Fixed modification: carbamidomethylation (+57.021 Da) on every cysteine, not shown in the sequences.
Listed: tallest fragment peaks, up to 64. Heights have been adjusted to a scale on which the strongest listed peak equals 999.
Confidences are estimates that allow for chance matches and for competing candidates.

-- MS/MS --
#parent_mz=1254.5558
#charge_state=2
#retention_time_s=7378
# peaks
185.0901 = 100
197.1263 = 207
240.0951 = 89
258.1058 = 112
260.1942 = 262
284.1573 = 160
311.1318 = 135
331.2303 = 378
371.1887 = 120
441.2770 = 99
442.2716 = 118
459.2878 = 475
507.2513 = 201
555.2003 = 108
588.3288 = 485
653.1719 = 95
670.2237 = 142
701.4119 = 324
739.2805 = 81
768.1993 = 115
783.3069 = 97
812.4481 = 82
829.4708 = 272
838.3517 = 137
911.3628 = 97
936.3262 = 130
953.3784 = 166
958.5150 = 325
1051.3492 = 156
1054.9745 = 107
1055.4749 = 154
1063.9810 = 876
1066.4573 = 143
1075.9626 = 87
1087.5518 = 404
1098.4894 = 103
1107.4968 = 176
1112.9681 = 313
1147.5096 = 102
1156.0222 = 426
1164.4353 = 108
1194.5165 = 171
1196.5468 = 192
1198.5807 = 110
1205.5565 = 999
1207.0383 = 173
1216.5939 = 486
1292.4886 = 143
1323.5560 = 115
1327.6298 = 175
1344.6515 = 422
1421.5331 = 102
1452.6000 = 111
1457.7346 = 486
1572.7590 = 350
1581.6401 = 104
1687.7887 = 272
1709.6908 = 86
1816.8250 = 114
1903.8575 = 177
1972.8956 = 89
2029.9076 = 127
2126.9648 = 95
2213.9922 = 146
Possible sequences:
* VPSPGS[+79.9663]SEDDLQEEEQLEQAIK (fairly high)
PTMs: phosphorylation on S6 | Elemental formula: C101H163N26O46P | Monoisotopic mass: 2507.0952 Da | Mass error: +0.7 ppm | Explained intensity: 86% | Backbone bonds with an ion: 17 of 21 | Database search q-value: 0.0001 | Order taken from the database: V1-P2, P4-S6, I21-K22
Fragment ions: 260.1942 [y2], 331.2303 [y3], 459.2878 [y4], 588.3288 [y5], 701.4119 [y6], 829.4708 [y7], 958.5150 [y8], 1087.5518 [y9], 1216.5939 [y10], 1344.6515 [y11], 1457.7346 [y12], 1572.7590 [y13], 1687.7887 [y14], 1816.8250 [y15], 1903.8575 [y16], 1112.9681 [y19^2], 197.1263 [b2], 284.1573 [b3], 936.3262 [b9], 1051.3492 [b10], 1164.4353 [b11], 1292.4886 [b12], 1421.5331 [b13], 441.2770 [y4-H2O], 812.4481 [y7-NH3], 1198.5807 [y10-H2O], 1327.6298 [y11-NH3], 2029.9076 [y18-H3PO4], 2126.9648 [y19-H3PO4], 1063.9810 [y19-H3PO4^2], 2213.9922 [y20-H3PO4], 1107.4968 [y20-H3PO4^2], 1156.0222 [y21-H3PO4^2], 507.2513 [b6-H3PO4], 838.3517 [b9-H3PO4], 953.3784 [b10-H3PO4], 1066.4573 [b11-H3PO4], 1194.5165 [b12-H3PO4], 1323.5560 [b13-H3PO4], 1452.6000 [b14-H3PO4], 1581.6401 [b15-H3PO4], 1709.6908 [b16-H3PO4], 1205.5565 [precursor-H3PO4^2], 185.0901 [internal PS], 240.0951 [internal QE-H2O], 258.1058 [internal QE], 371.1887 [internal LQE], 653.1719 [internal PGS[+79.9663]SED]

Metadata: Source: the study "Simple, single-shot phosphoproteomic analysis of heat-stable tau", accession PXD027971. Organisms in this study: Macaca mulatta and Rattus norvegicus. Cleavage enzyme: trypsin. Acquisition was done on Q Exactive.